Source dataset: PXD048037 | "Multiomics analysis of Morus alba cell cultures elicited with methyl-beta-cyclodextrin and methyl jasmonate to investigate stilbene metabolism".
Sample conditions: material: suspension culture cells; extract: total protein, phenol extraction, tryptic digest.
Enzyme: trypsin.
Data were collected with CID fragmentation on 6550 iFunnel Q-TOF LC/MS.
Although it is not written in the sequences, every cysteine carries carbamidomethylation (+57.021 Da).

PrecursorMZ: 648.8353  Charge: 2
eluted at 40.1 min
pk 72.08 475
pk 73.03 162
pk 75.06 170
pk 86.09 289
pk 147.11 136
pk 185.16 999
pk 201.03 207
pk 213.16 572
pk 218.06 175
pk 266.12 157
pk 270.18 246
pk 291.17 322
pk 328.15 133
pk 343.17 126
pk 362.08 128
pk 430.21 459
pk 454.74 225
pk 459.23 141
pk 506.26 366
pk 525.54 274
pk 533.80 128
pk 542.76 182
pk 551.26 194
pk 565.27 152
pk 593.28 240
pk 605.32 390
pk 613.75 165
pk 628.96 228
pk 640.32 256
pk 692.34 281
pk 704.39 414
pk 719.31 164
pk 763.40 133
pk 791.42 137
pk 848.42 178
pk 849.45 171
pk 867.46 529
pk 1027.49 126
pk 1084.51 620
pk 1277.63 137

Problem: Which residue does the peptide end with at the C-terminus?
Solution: Lysine (K).

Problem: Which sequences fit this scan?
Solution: LVGCYVVGSAGSK 0.99

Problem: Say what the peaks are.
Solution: y1 147.11; y3 291.17; y6 506.26; y7 605.32; y8 704.39; y9 867.46; y10 1027.49; y11 1084.51; y11^2+ 542.76; b2 213.16; b3 270.18; b4 430.21; b5 593.28; b6 692.34; b7 791.42; b8 848.42; y9-18 849.45; a2 185.16; precursor-17^2+ 640.32; int GC 218.06; immonium V 72.08; immonium L/I 86.09

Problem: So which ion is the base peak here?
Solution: Ion: a2. m/z: 185.16. Corresponds to the first 2 residues (LV), charge 1+, minus CO.

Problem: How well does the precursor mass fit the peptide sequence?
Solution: The mass error is +1.3 ppm, as the calculated m/z is 648.8345.

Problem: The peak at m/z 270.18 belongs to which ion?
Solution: m/z 270.18 = b3; the first 3 residues (LVG), charge 1+.

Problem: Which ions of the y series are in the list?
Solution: y1, y3, y6, y7, y8, y9, y10 and y11.